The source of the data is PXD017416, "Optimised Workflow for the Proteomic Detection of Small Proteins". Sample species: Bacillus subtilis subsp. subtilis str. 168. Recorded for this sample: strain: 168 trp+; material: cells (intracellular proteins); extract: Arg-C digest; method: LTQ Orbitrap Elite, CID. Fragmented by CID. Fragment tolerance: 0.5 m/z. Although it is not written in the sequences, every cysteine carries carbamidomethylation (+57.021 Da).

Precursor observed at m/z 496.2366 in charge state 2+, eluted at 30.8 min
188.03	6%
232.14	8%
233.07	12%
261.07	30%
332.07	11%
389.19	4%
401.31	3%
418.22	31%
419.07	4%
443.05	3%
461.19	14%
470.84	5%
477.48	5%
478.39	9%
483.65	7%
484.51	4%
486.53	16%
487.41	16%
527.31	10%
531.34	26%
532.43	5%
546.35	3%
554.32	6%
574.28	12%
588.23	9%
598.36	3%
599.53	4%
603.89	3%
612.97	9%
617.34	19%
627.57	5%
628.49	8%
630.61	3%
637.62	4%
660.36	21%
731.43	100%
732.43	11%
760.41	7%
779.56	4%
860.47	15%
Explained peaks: 232.14 (y2+ +GR), 418.22 (y3+ +W), 531.34 (y4+ +I), 660.36 (y5+ +E), 731.43 (y6+ +A), 860.47 (y7+ +E), 261.07 (b2+ +ME), 332.07 (b3+ +A), 461.19 (b4+ +E), 574.28 (b5+ +I), 760.41 (b6+ +W), 401.31 (y3-NH3+), 233.07 (a2+), 546.35 (a5+), 487.41 (p-H2O++), 419.07 (y3+ M+1), 532.43 (y4+ M+1), 732.43 (y6+ M+1)
Proposed sequence: MEAEIWGR
Conf.: secure, 99%
Mods: none
Chemical formula: C43H66N12O13S
Precursor mass error: -0.7 ppm
Share of listed intensity explained: 69%
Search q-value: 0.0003
Source protein: Uncharacterized HTH-type transcriptional regulator YazB (yazB, O31417)
Protein positions: 1-8
Species: Bacillus subtilis
Stretches of unproven order: G7-R8